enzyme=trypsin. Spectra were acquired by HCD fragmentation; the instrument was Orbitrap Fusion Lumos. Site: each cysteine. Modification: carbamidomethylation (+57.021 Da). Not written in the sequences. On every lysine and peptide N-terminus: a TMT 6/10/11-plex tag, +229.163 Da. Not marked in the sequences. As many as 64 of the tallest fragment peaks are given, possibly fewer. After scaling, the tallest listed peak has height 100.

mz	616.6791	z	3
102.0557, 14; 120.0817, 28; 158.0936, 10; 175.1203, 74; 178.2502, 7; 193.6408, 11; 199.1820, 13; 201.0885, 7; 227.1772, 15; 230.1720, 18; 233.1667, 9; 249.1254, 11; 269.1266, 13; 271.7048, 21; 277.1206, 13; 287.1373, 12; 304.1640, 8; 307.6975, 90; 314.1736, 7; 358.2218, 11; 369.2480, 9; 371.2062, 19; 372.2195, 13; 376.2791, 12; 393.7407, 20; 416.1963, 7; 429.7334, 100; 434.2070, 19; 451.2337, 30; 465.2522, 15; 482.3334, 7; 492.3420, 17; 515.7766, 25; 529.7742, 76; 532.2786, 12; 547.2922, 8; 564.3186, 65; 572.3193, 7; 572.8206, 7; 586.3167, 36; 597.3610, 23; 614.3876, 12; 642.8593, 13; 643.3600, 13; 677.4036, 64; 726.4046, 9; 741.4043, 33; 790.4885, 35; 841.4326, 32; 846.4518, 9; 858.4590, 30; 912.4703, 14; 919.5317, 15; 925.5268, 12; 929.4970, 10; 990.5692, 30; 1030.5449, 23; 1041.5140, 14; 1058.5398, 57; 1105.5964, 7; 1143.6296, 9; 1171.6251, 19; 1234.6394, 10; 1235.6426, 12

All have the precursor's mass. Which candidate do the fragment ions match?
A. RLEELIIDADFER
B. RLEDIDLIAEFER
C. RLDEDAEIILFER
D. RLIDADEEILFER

C = RLDEDAEIILFER. The matched b and y ions number 4 for A, 6 for B, 23 for C and 9 for D.

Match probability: 99%
Identified fragments:
102.0557,Imm-E
120.0817,Imm-F
158.0936,y1-NH3
175.1203,y1
193.6408,b1 2+
199.1820,int. II-CO
201.0885,int. AE
227.1772,int. II
230.1720,cleaved tag
249.1254,int. FE-CO
277.1206,int. FE
287.1373,y2-NH3
304.1640,y2
307.6975,b3 2+
314.1736,int. AEI
372.2195,b4 2+
429.7334,b5 2+
434.2070,y3-NH3
451.2337,y3
465.2522,b6 2+
482.3334,b2-NH3
529.7742,b7 2+
547.2922,y4-NH3
564.3186,y4
586.3167,b8 2+
597.3610,b3-NH3
614.3876,b3
642.8593,b9 2+
643.3600,b9 2+ isotope
677.4036,y5
726.4046,b4-NH3
790.4885,y6
841.4326,b5-NH3
858.4590,b5
912.4703,b6-NH3
919.5317,y7
929.4970,b6
990.5692,y8
1030.5449,a7
1041.5140,b7-NH3
1058.5398,b7
1105.5964,y9
1143.6296,a8
1171.6251,b8
1234.6394,y10
1235.6426,y10 isotope